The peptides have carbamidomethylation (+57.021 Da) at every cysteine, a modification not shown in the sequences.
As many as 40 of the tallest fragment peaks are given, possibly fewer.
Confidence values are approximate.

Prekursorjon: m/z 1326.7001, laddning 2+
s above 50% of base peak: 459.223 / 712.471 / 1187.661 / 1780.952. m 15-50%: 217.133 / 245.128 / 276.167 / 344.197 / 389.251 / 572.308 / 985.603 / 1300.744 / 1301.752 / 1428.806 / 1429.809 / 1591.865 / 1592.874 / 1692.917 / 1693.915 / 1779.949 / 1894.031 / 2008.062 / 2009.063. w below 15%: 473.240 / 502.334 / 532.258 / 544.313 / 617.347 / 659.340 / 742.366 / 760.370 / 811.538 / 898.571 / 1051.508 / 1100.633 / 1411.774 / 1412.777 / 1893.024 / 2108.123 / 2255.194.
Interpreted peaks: 276.17 -> y2 | 389.25 -> y3 | 502.33 -> y4 | 712.47 -> y6 | 811.54 -> y7 | 898.57 -> y8 | 985.60 -> y9 | 1100.63 -> y10 | 1187.66 -> y11 | 1300.74 -> y12 | 1428.81 -> y13 | 1591.87 -> y14 | 1692.92 -> y15 | 1779.95 -> y16 | 1893.02 -> y17 | 2008.06 -> y18 | 760.37 -> b7 | 1411.77 -> y13-NH3 | 217.13 -> internal PF-CO | 245.13 -> internal PF | 344.20 -> internal PFV | 459.22 -> internal PFVD | 572.31 -> internal PFVDL | 659.34 -> internal PFVDLS | 1301.75 -> y12+i | 1412.78 -> y13-NH3+i | 1429.81 -> y13+i | 1592.87 -> y14+i | 1693.92 -> y15+i | 1780.95 -> y16+i | 2009.06 -> y18+i
Plausible peptides:
* MGIPFVDLSTYQISDSSVPLLITR 99%
Mods: none
Elemental formula: C120H194N28O37S
Calculated monoisotopic mass: 2651.3880 Da
Intensity explained: 90%
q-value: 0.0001
From protein: Type II secretion system protein E (Cthe_1107, A3DEG0)
Organism: Acetivibrio thermocellus
Precursor neutral mass: 2651.386 Da

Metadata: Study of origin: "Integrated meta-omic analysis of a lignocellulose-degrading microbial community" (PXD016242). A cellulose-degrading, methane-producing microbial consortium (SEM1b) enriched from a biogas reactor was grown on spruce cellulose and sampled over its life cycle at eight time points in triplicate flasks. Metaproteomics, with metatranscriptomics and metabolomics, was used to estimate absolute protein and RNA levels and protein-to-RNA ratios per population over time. Sample details: organism: SEM1b microbial consortium (Ruminiclostridium thermocellum, Coprothermobacter proteolyticus, Methanothermobacter thermautotrophicus and others); material: cells from culture; medium: spruce cellulose medium; time: 13 h. The sample was digested using trypsin. Setup: Q Exactive, HCD.